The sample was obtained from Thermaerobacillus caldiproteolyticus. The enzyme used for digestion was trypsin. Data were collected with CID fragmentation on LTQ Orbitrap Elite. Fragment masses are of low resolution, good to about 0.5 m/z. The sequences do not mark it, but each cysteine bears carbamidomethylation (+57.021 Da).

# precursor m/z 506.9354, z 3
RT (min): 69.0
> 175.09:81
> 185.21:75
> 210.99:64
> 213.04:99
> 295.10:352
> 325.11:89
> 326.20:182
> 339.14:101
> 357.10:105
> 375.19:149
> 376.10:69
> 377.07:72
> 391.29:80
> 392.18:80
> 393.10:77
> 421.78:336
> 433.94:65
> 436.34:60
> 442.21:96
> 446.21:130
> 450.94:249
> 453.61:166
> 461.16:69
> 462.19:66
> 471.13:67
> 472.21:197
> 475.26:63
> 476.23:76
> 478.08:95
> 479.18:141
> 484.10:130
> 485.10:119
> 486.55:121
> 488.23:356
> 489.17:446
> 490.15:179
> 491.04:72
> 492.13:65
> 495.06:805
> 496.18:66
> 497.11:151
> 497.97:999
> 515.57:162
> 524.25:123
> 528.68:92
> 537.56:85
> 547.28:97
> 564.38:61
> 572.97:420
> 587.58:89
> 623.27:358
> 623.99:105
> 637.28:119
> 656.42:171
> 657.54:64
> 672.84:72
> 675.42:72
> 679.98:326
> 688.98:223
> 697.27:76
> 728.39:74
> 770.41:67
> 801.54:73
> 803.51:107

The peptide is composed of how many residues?
Peptide length = 15 residues.

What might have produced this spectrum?
AALTDPQFGATAVTR (near certain, 99%)

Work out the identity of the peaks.
- 572.97: b12++
- 688.98: y13++
- 472.21: b5+
- 375.19: y3+
- 446.21: y4+
- 524.25: y10++
- 357.10: b4+
- 339.14: b4-H2O+
- 547.28: y5+
- 442.21: b9-H2O++
- 537.56: b11++
- 175.09: y1+
- 697.27: b7+
- 672.84: b14++
- 675.42: y7+

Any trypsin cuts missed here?
Count: 0.

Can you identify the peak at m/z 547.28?
The peak at m/z 547.28 comes from y5+, that is, the last 5 residues (TAVTR), charge 1+.

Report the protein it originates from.
Probable nitronate monooxygenase (HNR31_002950, A0A7V9Z8S3), residues 248 to 262.

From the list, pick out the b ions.
b4, b5, b7, b11, b12 and b14.